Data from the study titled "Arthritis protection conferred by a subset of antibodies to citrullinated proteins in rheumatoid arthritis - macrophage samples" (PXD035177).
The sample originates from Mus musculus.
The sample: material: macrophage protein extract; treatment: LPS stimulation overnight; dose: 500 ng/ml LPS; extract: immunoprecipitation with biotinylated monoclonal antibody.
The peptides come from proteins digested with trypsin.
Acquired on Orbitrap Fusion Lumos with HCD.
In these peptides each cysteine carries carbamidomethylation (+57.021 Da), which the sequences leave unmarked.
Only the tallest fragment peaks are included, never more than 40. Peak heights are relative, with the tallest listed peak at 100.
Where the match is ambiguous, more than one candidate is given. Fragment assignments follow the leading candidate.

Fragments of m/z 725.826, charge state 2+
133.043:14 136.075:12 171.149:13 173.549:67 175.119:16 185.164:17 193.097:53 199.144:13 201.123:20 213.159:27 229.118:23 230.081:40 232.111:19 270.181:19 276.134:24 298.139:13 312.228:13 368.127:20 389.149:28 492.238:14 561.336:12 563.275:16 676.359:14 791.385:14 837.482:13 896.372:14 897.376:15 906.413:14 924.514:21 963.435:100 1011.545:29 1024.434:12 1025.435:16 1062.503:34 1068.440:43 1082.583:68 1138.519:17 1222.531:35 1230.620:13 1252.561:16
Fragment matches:
y1+ 175.119
y3+ 492.238
y4+ 563.275
y5+ 676.359
y6+ 791.385
y7+ 906.413
y8+ 963.435
y9+ 1062.503
y10+ 1222.531
b2+ 229.118
b3+ 389.149
a2+ 201.123
C(cam) immonium 133.043
Ranking:
1) VECVGDDIAWMR (0.99)
Calculated monoisotopic mass: 1449.6381 Da; Share of listed intensity explained: 35%; Protein's organism: Mus musculus; Observed mass: 1449.637 Da; Residues the ladder does not order: V1-E2, W10-M11